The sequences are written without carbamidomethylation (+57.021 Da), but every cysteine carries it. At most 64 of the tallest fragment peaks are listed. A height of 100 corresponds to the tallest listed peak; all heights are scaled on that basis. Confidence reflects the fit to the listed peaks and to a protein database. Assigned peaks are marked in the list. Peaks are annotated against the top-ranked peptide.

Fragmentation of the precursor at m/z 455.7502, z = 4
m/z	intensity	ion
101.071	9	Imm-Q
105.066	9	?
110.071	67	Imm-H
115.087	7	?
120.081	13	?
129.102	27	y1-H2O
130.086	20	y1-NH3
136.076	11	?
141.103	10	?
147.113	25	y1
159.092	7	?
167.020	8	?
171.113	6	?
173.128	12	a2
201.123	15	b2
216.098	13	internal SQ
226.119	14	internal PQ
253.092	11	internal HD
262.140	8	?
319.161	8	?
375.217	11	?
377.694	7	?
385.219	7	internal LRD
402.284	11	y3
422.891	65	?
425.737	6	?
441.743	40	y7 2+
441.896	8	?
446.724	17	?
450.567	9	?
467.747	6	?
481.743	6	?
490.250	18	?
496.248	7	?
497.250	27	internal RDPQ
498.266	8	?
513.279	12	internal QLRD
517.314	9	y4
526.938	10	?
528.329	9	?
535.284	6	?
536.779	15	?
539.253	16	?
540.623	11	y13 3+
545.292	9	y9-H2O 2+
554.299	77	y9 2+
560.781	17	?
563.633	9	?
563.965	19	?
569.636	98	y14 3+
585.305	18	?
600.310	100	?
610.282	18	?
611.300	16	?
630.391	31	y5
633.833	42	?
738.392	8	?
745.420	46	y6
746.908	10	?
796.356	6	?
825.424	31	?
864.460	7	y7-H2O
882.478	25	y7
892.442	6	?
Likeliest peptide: LSQLRDPQHDLDRVK, 0.99
Mods: none
Molecular formula: C77H130N26O25
Precursor error: +0.9 ppm
Measured neutral mass: 1818.972 Da
Order taken from the database: Q3-D6, P7-Q8, R13-V14

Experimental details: Organism of origin: Homo sapiens. Sample details: method: Q Exactive, LC-MS/MS. Fragmentation = HCD.